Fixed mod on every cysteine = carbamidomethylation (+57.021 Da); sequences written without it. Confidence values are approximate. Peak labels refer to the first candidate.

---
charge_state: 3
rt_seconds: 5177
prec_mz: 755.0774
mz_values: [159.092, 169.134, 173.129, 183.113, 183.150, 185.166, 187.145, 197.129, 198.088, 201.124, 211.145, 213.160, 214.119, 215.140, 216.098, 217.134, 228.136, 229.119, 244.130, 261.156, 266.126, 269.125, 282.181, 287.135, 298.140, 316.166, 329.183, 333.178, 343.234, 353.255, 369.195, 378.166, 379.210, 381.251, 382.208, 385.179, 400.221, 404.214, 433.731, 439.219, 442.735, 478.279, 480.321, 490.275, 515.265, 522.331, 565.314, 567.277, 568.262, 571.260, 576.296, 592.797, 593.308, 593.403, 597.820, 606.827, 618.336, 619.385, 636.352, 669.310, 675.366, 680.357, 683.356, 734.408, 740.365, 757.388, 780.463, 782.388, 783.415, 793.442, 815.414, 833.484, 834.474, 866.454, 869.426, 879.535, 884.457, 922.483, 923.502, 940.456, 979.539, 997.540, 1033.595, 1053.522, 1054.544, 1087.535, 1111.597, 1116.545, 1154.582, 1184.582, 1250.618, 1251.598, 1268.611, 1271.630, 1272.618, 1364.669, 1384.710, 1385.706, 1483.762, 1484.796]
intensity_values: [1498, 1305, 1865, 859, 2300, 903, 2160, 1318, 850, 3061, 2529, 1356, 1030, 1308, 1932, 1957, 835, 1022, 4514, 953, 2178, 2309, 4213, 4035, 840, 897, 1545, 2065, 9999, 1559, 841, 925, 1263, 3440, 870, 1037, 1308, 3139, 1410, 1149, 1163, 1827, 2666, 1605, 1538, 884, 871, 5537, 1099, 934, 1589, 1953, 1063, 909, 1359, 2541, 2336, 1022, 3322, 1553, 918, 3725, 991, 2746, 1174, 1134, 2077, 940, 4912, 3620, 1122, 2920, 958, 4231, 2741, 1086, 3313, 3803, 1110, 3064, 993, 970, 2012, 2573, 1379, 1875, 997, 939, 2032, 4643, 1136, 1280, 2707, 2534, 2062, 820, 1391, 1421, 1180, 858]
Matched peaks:
mz,ion
439.22,y3
568.26,y4
669.31,y5
782.39,y6
869.43,y7
940.46,y8
1087.54,y9
1184.58,y10
592.80,y10 2+
1271.63,y11
1384.71,y12
1483.76,y13
287.14,b3
400.22,b4
780.46,b8
879.54,b9
783.42,y14-NH3 2+
923.50,y17-H2O 2+
269.13,b3-H2O
382.21,b4-H2O
282.18,internal PLA
316.17,internal PFA
329.18,internal SQI
381.25,internal PLAV
480.32,internal PLAVV
593.40,internal PLAVVI
1385.71,y12 M+1
Top candidate: ASQIPLAVVISPFASLTEYEK, probability 99%
Chemical formula: C105H167N23O32 | Monoisotopic mass: 2262.2148 Da | Cleavages seen: 13 of 20 | Precursor neutral mass: 2262.210 Da | Residues whose order the peaks leave open: A1-Q3, P5-V8, Y19-K21
Looks chimeric with: HQLVSAFTLNTMELIYAGEK, charge 3, m/z 755.73; its peaks: b2 266.13, y3 333.18, b3 379.21, y4 404.21, b4 478.28, b5 565.31, y5 567.28, b6 636.35, y7 793.44, b10 1111.60, y10 1154.58

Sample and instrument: Proteins were cut into peptides with trypsin. For these spectra the fragmentation method was HCD.